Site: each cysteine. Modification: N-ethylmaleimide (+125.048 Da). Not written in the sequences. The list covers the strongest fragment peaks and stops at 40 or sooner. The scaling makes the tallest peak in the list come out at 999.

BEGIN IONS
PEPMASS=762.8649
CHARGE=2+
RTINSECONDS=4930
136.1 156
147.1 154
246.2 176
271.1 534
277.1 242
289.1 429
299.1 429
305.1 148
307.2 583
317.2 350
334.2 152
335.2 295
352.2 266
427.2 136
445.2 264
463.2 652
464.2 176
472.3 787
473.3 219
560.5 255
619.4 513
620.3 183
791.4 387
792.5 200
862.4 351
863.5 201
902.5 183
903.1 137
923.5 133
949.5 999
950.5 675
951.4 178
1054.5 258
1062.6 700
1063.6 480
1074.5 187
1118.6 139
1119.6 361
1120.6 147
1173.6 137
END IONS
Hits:
- (+42.01)-EYQISAGDFPEVK - 0.70
Neutral mass: 1523.715 Da
Fragment ions: 949.5 -> y9, 472.3 -> y4, 1062.6 -> y10, 950.5 -> y9 M+1, 463.2 -> b3, 307.2 -> a2, 619.4 -> y5, 1063.6 -> y10 M+1, 791.4 -> y7, 862.4 -> y8, 317.2 -> b2-H2O, 335.2 -> b2, 445.2 -> b3-H2O, 473.3 -> y4 M+1, 863.5 -> y8 M+1, 792.5 -> y7 M+1, 620.3 -> y5 M+1, 246.2 -> y2, 464.2 -> b3 M+1, 136.1 -> immonium Y, 147.1 -> y1, 1173.6 -> y11-NH3

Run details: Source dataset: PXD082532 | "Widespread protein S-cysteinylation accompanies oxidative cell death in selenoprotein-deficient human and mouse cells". Species listed for the study: Homo sapiens and Mus musculus. Sample details: extract: in-gel tryptic digest. For digestion, trypsin was used. Precursors were fragmented using HCD; instrument: Orbitrap Fusion Lumos. Fragment masses are of low resolution, good to about 0.5 m/z.